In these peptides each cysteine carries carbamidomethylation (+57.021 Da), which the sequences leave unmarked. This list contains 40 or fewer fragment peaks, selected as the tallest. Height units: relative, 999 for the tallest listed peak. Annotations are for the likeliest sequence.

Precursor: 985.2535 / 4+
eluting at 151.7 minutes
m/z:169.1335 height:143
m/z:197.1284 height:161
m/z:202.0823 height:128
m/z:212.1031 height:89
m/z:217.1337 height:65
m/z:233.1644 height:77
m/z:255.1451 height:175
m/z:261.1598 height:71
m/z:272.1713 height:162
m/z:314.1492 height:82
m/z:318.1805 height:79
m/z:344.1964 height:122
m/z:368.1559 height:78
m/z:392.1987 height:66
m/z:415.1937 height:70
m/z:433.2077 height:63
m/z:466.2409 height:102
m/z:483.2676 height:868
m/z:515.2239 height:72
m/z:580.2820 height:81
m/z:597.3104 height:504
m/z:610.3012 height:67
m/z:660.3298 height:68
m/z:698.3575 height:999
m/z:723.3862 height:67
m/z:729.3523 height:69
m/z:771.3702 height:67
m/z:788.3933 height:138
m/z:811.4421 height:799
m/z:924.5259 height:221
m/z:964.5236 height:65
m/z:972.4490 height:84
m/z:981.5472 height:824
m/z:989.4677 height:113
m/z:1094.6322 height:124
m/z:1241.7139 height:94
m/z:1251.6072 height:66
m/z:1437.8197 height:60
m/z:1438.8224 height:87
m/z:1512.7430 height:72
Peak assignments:
int PV-CO 169.1335
int PV 197.1284
b2+ 202.0823
int NP 212.1031
int FL-CO 233.1644
y2-NH3+ 255.1451
int FL 261.1598
y2+ 272.1713
int FLG 318.1805
int PVF 344.1964
b4-H2O+ 368.1559
int PFF 392.1987
int PSFT 433.2077
y4-NH3+ 466.2409
y4+ 483.2676
b5-H2O+ 515.2239
y5-NH3+ 580.2820
y5+ 597.3104
int PFFFA 610.3012
y6+ 698.3575
int PFFFAL 723.3862
b7-H2O+ 729.3523
y7+ 811.4421
y8+ 924.5259
y9-NH3+ 964.5236
b9-NH3+ 972.4490
y9+ 981.5472
b9+ 989.4677
y10+ 1094.6322
y13+ 1437.8197
y13+ isotope 1438.8224
Sequence: SNPSFTLNQPFFFALMDDKTQAPVFLGIITNPNPR [90%]
Modifications: none | Share of listed intensity explained: 90% | Backbone bonds with an ion: 11 of 34 | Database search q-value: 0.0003 | From protein: Alpha-2-antiplasmin isoform X1 (LOC106581172, A0ABM3DLQ9) | Residues: 426-460 | Organism: Salmo salar | Measured neutral mass: 3936.985 Da

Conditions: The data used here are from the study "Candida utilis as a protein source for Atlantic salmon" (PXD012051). Source species: Salmo salar. Conditions of this sample: material: blood plasma. Protein cleavage by trypsin. Recorded on Q Exactive.